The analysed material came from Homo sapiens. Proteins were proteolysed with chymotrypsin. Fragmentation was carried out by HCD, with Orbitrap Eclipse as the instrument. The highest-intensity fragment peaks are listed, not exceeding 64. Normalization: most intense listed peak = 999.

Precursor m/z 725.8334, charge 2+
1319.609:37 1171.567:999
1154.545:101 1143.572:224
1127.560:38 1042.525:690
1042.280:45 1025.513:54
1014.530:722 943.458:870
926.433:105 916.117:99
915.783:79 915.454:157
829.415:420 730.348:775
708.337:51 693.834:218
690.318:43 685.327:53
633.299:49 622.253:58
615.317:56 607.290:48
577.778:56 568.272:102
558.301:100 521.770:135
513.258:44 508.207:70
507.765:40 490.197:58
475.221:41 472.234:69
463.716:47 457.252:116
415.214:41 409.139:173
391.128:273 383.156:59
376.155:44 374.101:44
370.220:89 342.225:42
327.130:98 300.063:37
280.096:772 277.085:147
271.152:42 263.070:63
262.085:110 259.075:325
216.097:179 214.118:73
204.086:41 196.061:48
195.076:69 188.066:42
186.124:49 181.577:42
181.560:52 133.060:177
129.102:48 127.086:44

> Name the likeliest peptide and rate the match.
RNVSTGDVNVEM(+15.99)N (prob. 99%)

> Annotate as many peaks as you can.
133.060 y1
186.124 internal-NV-CO
214.118 internal-NV
216.097 y2-CH4SO
259.075 internal-EM(+15.99)-H2O
262.085 y2-H2O
263.070 y2-NH3
271.152 b2
277.085 internal-EM(+15.99)
280.096 y2
342.225 a3
370.220 b3
376.155 internal-VEM(+15.99)
391.128 y3-H2O
409.139 y3
415.214 b8^2
457.252 b4
463.716 b9-NH3^2
472.234 b9^2
490.197 y4-H2O
508.207 y4
513.258 b10-NH3^2
521.770 b10^2
558.301 b5
577.778 b11-NH3^2
615.317 b6
622.253 y5
693.834 p-CH4SO^2
730.348 b7
829.415 b8
926.433 b9-NH3
943.458 b9
1014.530 a10
1025.513 b10-NH3
1042.525 b10
1143.572 a11
1154.545 b11-NH3
1171.567 b11